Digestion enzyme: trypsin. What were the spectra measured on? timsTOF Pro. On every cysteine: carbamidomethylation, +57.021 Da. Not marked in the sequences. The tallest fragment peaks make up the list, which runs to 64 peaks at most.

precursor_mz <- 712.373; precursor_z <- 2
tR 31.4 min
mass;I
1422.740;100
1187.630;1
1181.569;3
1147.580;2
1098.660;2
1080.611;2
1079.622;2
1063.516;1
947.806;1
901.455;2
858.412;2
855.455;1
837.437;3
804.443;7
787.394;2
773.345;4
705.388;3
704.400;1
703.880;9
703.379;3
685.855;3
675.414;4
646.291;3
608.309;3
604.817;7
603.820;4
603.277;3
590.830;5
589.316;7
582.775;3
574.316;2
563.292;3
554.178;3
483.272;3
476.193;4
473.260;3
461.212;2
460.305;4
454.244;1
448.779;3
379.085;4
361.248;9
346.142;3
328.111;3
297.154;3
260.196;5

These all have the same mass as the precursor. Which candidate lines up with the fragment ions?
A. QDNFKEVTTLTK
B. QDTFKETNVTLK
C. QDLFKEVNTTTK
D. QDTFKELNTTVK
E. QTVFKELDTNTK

Chosen: B (QDTFKETNVTLK).

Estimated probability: 99%
Identified fragments:
| m/z | ion |
|---|---|
| 260.196 | y2 |
| 328.111 | b3-NH3 |
| 361.248 | y3 |
| 460.305 | y4 |
| 582.775 | b10^2 |
| 590.830 | y10^2 |
| 603.277 | b5-NH3 |
| 675.414 | y6 |
| 703.379 | parent-H2O^2 |
| 804.443 | y7 |
| 1063.516 | b9 |
| 1079.622 | y9 |